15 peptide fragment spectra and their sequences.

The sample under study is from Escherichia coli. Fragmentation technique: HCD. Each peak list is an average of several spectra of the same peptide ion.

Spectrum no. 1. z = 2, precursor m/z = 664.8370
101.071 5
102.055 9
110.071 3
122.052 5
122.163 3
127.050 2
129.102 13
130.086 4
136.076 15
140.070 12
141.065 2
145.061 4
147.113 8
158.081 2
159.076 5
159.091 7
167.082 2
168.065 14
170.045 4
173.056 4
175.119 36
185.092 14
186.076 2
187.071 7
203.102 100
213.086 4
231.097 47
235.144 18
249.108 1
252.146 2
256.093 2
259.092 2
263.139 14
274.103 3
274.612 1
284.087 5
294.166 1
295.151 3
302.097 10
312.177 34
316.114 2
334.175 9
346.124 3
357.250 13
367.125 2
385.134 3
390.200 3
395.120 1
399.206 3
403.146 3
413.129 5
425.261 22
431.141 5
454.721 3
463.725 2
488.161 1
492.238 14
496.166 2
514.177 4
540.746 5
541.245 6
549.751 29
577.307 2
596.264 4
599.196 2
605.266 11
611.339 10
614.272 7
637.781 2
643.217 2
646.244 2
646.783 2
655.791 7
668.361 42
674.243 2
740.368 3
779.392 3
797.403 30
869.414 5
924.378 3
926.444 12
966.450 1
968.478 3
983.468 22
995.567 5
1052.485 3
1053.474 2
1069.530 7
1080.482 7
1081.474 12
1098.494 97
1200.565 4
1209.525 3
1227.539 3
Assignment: KMTVEYYAPAR (confidence 90%)
Marked peaks: y1 at 175.12; y5 at 577.31; y6 at 740.37; y7 at 869.41; y8 at 968.48; y9 at 1069.53; y10 at 1200.57; b5++ at 295.15; imm. E at 102.06; imm. Y at 136.08

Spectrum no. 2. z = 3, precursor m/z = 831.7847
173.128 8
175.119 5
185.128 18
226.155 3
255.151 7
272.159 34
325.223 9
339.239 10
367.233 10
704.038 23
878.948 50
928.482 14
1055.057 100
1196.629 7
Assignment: LASLPGVVPGKYDRPNGC[Carbamidomethyl]LLNPR (confidence 90%)
Marked peaks: y1 at 175.12; y10 at 1196.63; y15++ at 878.95; y16++ at 928.48; y19++ at 1055.06; b2 at 185.13; b3 at 272.16; b4-H2O at 367.23

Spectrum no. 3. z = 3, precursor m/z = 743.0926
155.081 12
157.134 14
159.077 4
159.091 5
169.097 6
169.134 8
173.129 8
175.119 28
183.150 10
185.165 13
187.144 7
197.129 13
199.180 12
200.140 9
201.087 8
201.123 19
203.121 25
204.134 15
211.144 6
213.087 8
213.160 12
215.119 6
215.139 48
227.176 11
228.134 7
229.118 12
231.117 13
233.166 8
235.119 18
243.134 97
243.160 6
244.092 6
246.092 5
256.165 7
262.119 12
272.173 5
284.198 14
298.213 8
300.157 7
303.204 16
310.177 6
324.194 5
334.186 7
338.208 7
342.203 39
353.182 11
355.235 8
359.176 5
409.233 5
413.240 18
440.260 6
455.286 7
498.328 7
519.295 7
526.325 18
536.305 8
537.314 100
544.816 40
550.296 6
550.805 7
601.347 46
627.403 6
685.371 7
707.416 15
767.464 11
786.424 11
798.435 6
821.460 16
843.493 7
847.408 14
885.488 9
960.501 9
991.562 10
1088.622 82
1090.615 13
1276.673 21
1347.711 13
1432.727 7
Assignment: LEVLAIQLAGMPGLNGIPHVGK (confidence 99%)
Marked peaks: y2 at 204.13; y3 at 303.20; y4 at 440.26; y5 at 537.31; y7 at 707.42; y8 at 821.46; y10 at 991.56; y11 at 1088.62; y11++ at 544.82; y13 at 1276.67; y14 at 1347.71; b2 at 243.13; b3 at 342.20; b4 at 455.29; b5 at 526.33; b7 at 767.46; y11-NH3++ at 536.31; y16-NH3++ at 786.42; b3-H2O at 324.19; a2 at 215.14; a5 at 498.33; internal PG at 155.08; internal IP-CO at 183.15; internal VL-CO at 185.17; internal LN-CO at 200.14; internal EV-CO at 201.12; internal IP at 211.14; internal VL at 213.16; internal LN at 228.13; internal EV at 229.12; internal PH at 235.12; internal VLA at 284.20; internal LAI at 298.21; internal PHV at 334.19; internal IQL at 355.24; internal EVLA at 413.24

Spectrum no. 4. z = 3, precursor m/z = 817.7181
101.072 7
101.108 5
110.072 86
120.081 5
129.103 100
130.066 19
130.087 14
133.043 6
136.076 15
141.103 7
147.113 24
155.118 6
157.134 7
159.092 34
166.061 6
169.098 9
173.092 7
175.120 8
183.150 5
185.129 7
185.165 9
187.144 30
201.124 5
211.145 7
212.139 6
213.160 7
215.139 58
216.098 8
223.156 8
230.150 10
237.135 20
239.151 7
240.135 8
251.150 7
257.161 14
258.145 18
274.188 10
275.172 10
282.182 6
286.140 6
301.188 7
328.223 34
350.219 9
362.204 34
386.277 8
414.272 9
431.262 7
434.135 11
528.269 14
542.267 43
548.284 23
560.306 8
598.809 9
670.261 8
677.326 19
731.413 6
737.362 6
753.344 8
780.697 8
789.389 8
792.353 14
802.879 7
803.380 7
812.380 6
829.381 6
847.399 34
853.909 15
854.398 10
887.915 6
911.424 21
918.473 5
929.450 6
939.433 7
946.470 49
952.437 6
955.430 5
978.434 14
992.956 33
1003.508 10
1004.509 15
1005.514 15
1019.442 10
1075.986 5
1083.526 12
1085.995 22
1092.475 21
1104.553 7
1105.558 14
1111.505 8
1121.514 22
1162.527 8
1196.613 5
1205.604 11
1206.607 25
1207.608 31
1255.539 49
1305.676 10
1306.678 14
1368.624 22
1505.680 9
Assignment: KTAIC[Carbamidomethyl]GTDVHIYNWDEWSQK (confidence 99%)
Marked peaks: y1 at 147.11; y2 at 275.17; y3 at 362.20; y4 at 548.28; y5 at 677.33; y6 at 792.35; y7 at 978.43; y8 at 1092.48; y9 at 1255.54; y10 at 1368.62; y11 at 1505.68; y11++ at 753.34; y12++ at 802.88; y15++ at 939.43; y16++ at 1019.44; y17++ at 1075.99; y18++ at 1111.51; b2 at 230.15; b3 at 301.19; b4 at 414.27; b8 at 847.40; b9 at 946.47; b10 at 1083.53; b10++ at 542.27; b11 at 1196.61; b11++ at 598.81; b13++ at 737.36; b15++ at 887.92; b16++ at 952.44; y1-H2O at 129.10; y1-NH3 at 130.09; y2-H2O at 257.16; y2-NH3 at 258.15; y3-NH3++ at 173.09; b2-H2O at 212.14; b8-H2O at 829.38; a1 at 101.11; a4 at 386.28; a9 at 918.47; internal AI-CO at 157.13; internal AI at 185.13; internal SQ at 216.10; internal HI-CO at 223.16; internal VH at 237.14; internal HI at 251.15; internal VHI at 350.22; internal C[Carbamidomethyl]GTD at 434.14; imm. Q at 101.07; imm. H at 110.07; imm. C(cam) at 133.04; imm. Y at 136.08; imm. W at 159.09; y12++ iso1 at 803.38

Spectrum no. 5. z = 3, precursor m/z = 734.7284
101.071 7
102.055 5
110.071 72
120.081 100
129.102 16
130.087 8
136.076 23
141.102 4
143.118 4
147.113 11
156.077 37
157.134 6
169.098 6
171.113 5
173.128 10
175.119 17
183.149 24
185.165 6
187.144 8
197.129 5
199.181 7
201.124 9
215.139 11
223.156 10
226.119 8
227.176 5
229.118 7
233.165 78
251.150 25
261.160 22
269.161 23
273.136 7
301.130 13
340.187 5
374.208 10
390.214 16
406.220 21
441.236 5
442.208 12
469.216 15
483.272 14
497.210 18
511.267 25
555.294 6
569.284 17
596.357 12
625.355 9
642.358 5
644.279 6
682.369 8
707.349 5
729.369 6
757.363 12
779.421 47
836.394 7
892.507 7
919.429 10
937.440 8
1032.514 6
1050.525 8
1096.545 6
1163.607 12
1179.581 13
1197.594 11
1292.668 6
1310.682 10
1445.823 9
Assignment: LFSTGNHPIETLLPLYHLH (confidence 99%)
Marked peaks: y1 at 156.08; y2 at 269.16; y3 at 406.22; y4 at 569.28; y5 at 682.37; y6 at 779.42; y6++ at 390.21; y7 at 892.51; y12 at 1445.82; b2 at 261.16; b7 at 757.36; b10 at 1096.55; b11 at 1197.59; b12 at 1310.68; y2-H2O at 251.15; b11-H2O at 1179.58; b12-H2O at 1292.67; a2 at 233.17; a7 at 729.37; internal TL-CO at 187.14; internal TL-H2O at 197.13; internal LL-CO at 199.18; internal TL at 215.14; internal LL at 227.18; internal YH-CO at 273.14; internal YH at 301.13; internal PIE at 340.19; internal PLY at 374.21; internal PIET at 441.24; internal PLYH at 511.27; imm. E at 102.06; imm. H at 110.07; imm. F at 120.08; imm. Y at 136.08

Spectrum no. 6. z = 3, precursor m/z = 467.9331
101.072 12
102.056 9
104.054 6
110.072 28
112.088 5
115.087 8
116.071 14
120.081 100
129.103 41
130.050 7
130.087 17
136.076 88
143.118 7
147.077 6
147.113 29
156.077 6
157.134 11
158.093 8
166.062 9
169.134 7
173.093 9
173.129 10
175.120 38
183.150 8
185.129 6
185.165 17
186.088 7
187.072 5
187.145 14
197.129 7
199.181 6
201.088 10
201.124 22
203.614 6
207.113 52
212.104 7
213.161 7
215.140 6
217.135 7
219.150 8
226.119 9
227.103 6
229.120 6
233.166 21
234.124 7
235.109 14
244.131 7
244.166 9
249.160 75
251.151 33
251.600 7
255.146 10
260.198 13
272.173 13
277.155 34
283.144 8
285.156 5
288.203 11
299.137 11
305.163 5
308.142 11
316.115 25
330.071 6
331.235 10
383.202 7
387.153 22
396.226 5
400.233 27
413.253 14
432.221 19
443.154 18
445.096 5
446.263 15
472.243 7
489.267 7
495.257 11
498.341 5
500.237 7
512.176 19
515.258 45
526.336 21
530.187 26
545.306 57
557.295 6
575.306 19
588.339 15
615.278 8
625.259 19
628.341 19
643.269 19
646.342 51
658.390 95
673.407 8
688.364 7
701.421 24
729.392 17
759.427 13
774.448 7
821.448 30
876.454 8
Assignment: KGQVLFTIDQPR (confidence 99%)
Marked peaks: y1 at 175.12; y2 at 272.17; y3 at 400.23; y4 at 515.26; y5 at 628.34; y6 at 729.39; y7 at 876.45; b4 at 413.25; b5 at 526.34; b6 at 673.41; b7 at 774.45; y1-NH3 at 158.09; y2-NH3 at 255.15; y3-NH3 at 383.20; b4-NH3 at 396.23; b10-NH3++ at 557.30; a5 at 498.34; internal GQV at 285.16; imm. Q at 101.07; imm. R-NH3 at 112.09; imm. F at 120.08

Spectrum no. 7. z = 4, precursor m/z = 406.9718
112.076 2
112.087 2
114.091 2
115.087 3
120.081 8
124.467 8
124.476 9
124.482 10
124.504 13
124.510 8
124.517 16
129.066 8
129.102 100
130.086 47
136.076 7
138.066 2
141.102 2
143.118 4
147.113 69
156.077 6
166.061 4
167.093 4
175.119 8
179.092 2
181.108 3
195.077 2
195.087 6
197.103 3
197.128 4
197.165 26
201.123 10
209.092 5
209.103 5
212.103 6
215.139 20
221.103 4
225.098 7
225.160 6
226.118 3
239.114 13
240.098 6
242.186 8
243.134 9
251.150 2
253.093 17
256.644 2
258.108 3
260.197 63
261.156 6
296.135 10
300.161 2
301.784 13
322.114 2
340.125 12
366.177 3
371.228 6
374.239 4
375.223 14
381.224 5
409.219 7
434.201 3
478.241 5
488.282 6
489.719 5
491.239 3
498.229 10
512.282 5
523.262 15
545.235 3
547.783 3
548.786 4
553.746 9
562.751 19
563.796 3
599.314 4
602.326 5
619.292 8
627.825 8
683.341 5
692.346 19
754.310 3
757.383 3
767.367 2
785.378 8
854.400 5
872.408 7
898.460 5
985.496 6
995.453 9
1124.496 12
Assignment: KIEQLREESHDIK (confidence 99%)
Marked peaks: y1 at 147.11; y2 at 260.20; y3 at 375.22; y4 at 512.28; y4++ at 256.64; y5 at 599.31; y5++ at 300.16; y9++ at 563.80; y10++ at 627.83; y11++ at 692.35; b2 at 242.19; b3 at 371.23; b11++ at 683.34; y1-H2O at 129.10; y1-NH3 at 130.09; b2-NH3 at 225.16; b9-NH3++ at 548.79; internal SHD-H2O at 322.11; internal SHD at 340.13; internal HDI at 366.18; imm. R-NH3 at 112.09

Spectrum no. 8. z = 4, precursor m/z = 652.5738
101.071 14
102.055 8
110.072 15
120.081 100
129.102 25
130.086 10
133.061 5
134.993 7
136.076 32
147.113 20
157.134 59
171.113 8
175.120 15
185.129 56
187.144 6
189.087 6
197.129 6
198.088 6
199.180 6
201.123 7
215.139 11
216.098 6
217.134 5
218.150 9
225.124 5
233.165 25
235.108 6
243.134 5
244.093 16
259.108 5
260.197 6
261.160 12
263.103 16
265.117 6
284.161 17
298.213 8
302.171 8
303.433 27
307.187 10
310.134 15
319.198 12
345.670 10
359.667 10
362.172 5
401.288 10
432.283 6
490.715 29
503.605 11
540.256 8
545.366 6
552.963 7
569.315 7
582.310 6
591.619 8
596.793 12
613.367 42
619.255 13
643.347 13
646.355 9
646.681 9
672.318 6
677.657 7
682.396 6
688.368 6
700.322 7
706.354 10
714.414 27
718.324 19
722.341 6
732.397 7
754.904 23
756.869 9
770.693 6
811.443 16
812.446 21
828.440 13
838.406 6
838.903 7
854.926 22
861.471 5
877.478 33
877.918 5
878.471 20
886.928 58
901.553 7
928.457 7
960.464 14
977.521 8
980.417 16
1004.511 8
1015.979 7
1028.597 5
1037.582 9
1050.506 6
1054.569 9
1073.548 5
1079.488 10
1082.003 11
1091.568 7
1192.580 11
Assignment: LALFDQFPYTHHM[Oxidation]EC[Carbamidomethyl]GVLLTAK (confidence 99%)
Marked peaks: y1 at 147.11; y2 at 218.15; y3 at 319.20; y4 at 432.28; y5 at 545.37; y13++ at 756.87; y14++ at 838.41; y15++ at 886.93; y15+++ at 591.62; y16++ at 960.46; y18++ at 1082.00; y19+++ at 770.69; b2 at 185.13; b3 at 298.21; b6 at 688.37; y1-H2O at 129.10; y1-NH3 at 130.09; y2-NH3 at 201.12; y3-NH3 at 302.17; y15-CH4SO++ at 854.93; y15-H2O++ at 877.92; y16-CH4SO++ at 928.46; y17-NH3++ at 1015.98; a2 at 157.13; internal PYT at 362.17; imm. Q at 101.07; imm. E at 102.06; imm. H at 110.07; imm. F at 120.08; imm. Y at 136.08; y14++ iso1 at 838.90

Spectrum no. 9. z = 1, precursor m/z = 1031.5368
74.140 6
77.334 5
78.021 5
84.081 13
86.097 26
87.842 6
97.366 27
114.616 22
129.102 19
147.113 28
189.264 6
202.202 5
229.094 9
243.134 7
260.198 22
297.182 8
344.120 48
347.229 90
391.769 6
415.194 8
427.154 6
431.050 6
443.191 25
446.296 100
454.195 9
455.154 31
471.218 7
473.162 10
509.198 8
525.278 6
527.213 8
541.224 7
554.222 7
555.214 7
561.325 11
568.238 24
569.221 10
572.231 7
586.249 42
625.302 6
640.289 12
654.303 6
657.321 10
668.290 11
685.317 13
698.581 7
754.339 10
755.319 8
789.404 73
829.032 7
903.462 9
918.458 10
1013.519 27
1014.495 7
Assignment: LEGGNDVSLK (confidence 99%)
Marked peaks: y1 at 147.11; y2 at 260.20; y3 at 347.23; y4 at 446.30; y5 at 561.33; y8 at 789.40; y9 at 918.46; b2 at 243.13; b5 at 471.22; b6 at 586.25; b7 at 685.32; y1-H2O at 129.10; b5-NH3 at 454.20; b6-H2O at 568.24; b6-NH3 at 569.22; b7-NH3 at 668.29; b8-H2O at 754.34; b8-NH3 at 755.32; a7 at 657.32; p-H2O at 1013.52; internal GGN at 229.09; internal GGND at 344.12; imm. K-NH3 at 84.08; imm. L/I at 86.10

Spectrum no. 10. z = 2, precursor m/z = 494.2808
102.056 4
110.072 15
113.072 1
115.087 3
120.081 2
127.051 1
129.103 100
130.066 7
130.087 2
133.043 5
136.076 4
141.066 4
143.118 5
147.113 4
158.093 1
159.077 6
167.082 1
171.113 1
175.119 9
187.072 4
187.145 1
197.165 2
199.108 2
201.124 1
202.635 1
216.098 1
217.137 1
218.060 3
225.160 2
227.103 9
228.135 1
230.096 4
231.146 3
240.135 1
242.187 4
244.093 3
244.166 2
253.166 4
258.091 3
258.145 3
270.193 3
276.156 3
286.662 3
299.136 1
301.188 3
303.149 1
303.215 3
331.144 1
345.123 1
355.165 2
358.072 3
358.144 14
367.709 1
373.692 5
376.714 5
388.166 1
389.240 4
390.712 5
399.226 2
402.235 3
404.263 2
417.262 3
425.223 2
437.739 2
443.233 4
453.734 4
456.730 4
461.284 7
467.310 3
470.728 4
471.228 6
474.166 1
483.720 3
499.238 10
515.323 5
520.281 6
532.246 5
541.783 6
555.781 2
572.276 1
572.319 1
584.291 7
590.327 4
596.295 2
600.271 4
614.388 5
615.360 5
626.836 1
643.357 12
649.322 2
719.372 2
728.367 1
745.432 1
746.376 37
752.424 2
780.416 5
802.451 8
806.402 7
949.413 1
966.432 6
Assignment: LKPEMIEK (confidence 99%)
Marked peaks: y1 at 147.11; y2 at 276.16; y3 at 389.24; y4 at 520.28; y5 at 649.32; y6 at 746.38; y6++ at 373.69; y7++ at 437.74; b2 at 242.19; y1-H2O at 129.10; y1-NH3 at 130.09; y2-H2O at 258.15; y6-H2O at 728.37; b2-NH3 at 225.16; imm. E at 102.06

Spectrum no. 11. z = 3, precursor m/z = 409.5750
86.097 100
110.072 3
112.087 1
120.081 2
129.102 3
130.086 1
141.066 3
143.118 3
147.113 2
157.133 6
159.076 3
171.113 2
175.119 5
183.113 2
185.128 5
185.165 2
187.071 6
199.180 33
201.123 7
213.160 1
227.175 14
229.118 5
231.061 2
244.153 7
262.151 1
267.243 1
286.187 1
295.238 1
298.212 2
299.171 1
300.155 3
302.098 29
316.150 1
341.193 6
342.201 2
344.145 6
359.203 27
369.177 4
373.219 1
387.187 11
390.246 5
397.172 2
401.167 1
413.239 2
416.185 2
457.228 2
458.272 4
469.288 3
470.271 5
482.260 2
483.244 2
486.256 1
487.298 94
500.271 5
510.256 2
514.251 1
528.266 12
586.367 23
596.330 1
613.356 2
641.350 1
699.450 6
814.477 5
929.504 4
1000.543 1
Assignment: LLADDIVPSRK (confidence 99%)
Marked peaks: y1 at 147.11; y3 at 390.25; y4 at 487.30; y4++ at 244.15; y5 at 586.37; y6 at 699.45; y7 at 814.48; y8 at 929.50; y9 at 1000.54; b2 at 227.18; b3 at 298.21; b4 at 413.24; b5 at 528.27; b6 at 641.35; y1-H2O at 129.10; y1-NH3 at 130.09; y2-NH3 at 286.19; y3-NH3 at 373.22; y4-H2O at 469.29; y4-NH3 at 470.27; b5-H2O at 510.26; a2 at 199.18; a5 at 500.27; a6 at 613.36; internal LA-CO at 157.13; internal AD-CO at 159.08; internal LA at 185.13; internal IV-CO at 185.17; internal AD at 187.07; internal DI-CO at 201.12; internal IV at 213.16; internal DI at 229.12; internal DD at 231.06; internal LAD at 300.16; internal ADD at 302.10; internal PSR at 341.19; internal DDI at 344.15; imm. L/I at 86.10; imm. R-NH3 at 112.09; internal PSR iso1 at 342.20

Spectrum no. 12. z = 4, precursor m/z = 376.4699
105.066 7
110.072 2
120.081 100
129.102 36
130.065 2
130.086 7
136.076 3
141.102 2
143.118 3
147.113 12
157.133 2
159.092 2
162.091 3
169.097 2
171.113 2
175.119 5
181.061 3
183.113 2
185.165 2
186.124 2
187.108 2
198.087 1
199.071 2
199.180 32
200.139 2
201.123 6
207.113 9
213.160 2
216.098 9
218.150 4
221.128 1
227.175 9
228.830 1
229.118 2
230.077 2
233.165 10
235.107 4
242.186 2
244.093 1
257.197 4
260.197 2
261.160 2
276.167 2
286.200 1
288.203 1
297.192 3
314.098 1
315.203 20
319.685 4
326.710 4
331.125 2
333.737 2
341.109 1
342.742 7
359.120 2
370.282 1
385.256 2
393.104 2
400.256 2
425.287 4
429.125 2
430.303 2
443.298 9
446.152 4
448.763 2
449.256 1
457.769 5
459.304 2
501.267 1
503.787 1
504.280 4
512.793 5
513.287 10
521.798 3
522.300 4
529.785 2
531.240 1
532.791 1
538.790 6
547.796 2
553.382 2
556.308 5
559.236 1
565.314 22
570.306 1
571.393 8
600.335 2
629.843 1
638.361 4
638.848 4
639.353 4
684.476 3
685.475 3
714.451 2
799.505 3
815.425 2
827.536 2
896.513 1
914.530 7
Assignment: LLFSQDDIKKPAK (confidence 99%)
Marked peaks: y1 at 147.11; y2 at 218.15; y3 at 315.20; y4 at 443.30; y5 at 571.39; y5++ at 286.20; y6 at 684.48; y6++ at 342.74; y6+++ at 228.83; y7 at 799.51; y7++ at 400.26; y8 at 914.53; y8++ at 457.77; y9++ at 521.80; y10++ at 565.31; y11++ at 638.85; b2 at 227.18; y1-H2O at 129.10; y1-NH3 at 130.09; y2-H2O at 200.14; y2-NH3 at 201.12; y3-H2O at 297.19; y4-H2O at 425.29; y8-H2O at 896.51; y8-H2O++ at 448.76; y8-NH3++ at 449.26; y9-H2O++ at 512.79; y9-NH3++ at 513.29; y10-H2O++ at 556.31; y11-H2O++ at 629.84; a2 at 199.18; internal PA-CO at 141.10; internal PA at 169.10; internal SQ-H2O at 198.09; internal FS-CO at 207.11; internal SQ at 216.10; internal DI at 229.12; internal LF-CO at 233.17; internal FS at 235.11; internal IK at 242.19; internal QD at 244.09; internal KK at 257.20; internal LF at 261.16; internal SQD at 331.13; internal QDD at 359.12; internal IKK at 370.28; internal SQDD at 446.15; imm. F at 120.08; y9++ iso1 at 522.30; y11++ iso1 at 639.35

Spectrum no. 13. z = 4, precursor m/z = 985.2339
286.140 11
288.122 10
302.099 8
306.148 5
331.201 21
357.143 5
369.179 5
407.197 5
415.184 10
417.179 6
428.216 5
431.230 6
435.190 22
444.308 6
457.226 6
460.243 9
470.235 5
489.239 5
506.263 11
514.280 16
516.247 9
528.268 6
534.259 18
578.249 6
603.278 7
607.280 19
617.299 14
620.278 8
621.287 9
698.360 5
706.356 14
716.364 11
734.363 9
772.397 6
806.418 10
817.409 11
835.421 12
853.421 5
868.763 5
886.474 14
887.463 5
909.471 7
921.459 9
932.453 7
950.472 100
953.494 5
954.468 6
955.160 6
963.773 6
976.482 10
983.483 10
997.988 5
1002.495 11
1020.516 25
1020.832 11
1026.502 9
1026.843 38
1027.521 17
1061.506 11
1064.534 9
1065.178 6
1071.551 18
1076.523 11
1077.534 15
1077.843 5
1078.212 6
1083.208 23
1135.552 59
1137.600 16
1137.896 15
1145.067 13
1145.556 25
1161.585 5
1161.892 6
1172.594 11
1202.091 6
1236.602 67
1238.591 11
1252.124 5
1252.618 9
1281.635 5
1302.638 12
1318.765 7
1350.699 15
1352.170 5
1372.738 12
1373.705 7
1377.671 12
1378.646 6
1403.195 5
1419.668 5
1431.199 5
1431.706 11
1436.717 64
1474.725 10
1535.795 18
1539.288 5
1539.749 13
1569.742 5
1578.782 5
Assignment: LLDDAYGIESGTVTTIHSAMHDQQVIDAYHPDLRR (confidence 90%)
Marked peaks: y3 at 444.31; y8 at 1027.52; y8++ at 514.28; y18++ at 1076.52; y19++ at 1145.07; y21++ at 1252.12; y22++ at 1302.64; y22+++ at 868.76; y23++ at 1352.17; y25++ at 1431.20; y25+++ at 954.47; y26++ at 1474.73; y26+++ at 983.48; y27++ at 1539.29; y27+++ at 1026.50; y29+++ at 1083.21; b4 at 457.23; b5 at 528.27; b10 at 1077.53; y7-NH3++ at 470.24; y10-NH3 at 1238.59; y19++ iso1 at 1145.56; y21++ iso1 at 1252.62; y25++ iso1 at 1431.71

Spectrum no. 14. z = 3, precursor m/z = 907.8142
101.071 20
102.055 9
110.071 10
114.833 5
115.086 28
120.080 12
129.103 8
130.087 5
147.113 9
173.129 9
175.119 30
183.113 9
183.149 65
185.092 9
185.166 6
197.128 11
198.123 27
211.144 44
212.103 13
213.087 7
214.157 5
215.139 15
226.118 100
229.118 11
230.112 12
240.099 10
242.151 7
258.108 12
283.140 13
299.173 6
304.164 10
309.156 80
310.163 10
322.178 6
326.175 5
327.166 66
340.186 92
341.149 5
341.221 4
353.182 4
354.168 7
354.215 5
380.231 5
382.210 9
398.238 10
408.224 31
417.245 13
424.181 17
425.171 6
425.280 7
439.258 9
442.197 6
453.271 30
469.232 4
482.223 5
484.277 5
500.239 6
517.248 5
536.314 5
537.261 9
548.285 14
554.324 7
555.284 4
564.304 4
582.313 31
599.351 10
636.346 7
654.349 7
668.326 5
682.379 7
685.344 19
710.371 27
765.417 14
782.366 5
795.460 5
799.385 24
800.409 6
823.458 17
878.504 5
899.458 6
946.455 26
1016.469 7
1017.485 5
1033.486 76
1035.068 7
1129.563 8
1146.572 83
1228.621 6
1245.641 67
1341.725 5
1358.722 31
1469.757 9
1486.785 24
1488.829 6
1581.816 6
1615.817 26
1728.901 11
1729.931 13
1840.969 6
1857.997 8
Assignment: LDPQTVPIELEQLVLSFNHMIER (confidence 99%)
Marked peaks: y1 at 175.12; y2 at 304.16; y3 at 417.25; y4 at 548.29; y5 at 685.34; y6 at 799.39; y7 at 946.46; y8 at 1033.49; y8++ at 517.25; y9 at 1146.57; y10 at 1245.64; y11 at 1358.72; y12 at 1486.79; y13 at 1615.82; y14 at 1728.90; b2 at 229.12; b3 at 326.18; b5 at 555.28; b6 at 654.35; y5-NH3 at 668.33; y6-NH3 at 782.37; y8-NH3 at 1016.47; y10-NH3 at 1228.62; y12-NH3 at 1469.76; b5-H2O at 537.26; internal PQT-H2O at 309.16; internal PIE-H2O at 322.18; internal PQT at 327.17; internal PIE at 340.19; internal DPQ at 341.15; internal QLV at 341.22; internal VPIE at 439.26; internal DPQT at 442.20; internal PIEL at 453.27; internal LEQL at 484.28; internal ELEQ at 500.24; internal PIELE at 582.31; internal PIELEQ at 710.37; imm. Q at 101.07; imm. E at 102.06; imm. H at 110.07; imm. F at 120.08; internal PQT-H2O iso1 at 310.16; y8-NH3 iso1 at 1017.49; y14 iso1 at 1729.93

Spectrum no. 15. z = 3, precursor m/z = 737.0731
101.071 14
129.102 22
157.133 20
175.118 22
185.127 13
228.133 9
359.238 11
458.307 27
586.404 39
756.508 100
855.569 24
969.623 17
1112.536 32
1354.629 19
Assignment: LADLRGQNEDQNVGIKVALR (confidence 90%)
Marked peaks: y1 at 175.12; y3 at 359.24; y4 at 458.31; y5 at 586.40; y7 at 756.51; y8 at 855.57; y9 at 969.62; b2 at 185.13; b10 at 1112.54; b12 at 1354.63; a2 at 157.13; imm. Q at 101.07